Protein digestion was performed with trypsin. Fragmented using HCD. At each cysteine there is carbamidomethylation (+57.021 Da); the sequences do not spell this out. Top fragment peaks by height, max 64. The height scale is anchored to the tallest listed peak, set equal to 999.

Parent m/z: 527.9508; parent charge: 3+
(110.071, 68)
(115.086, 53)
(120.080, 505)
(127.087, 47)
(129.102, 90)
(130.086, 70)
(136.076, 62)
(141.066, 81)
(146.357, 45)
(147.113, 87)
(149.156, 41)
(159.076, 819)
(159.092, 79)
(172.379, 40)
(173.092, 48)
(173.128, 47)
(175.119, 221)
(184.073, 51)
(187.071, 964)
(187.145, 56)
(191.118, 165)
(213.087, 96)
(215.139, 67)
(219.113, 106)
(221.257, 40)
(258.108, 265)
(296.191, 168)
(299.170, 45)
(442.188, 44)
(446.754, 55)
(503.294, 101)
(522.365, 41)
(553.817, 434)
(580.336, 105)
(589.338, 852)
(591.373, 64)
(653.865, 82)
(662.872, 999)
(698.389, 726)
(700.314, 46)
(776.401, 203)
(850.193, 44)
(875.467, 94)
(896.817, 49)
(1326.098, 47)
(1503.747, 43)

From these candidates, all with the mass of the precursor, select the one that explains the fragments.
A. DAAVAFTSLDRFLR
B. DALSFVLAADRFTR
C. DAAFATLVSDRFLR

Choose C, DAAFATLVSDRFLR.

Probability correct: 99%
What each peak is: {"Imm-F": 120.080, "a2": 159.076, "int. AT": 173.092, "y1": 175.119, "b2": 187.071, "int. TL-CO": 187.145, "int. AF-CO": 191.118, "int. TL": 215.139, "int. AF": 219.113, "b3": 258.108, "y4++": 296.191, "y7++": 446.754, "y8++": 503.294, "y9++": 553.817, "y10-H2O++": 580.336, "y10++": 589.338, "y4": 591.373, "y11-H2O++": 653.865, "y11++": 662.872, "y12++": 698.389, "y6-NH3": 776.401, "y7-NH3": 875.467}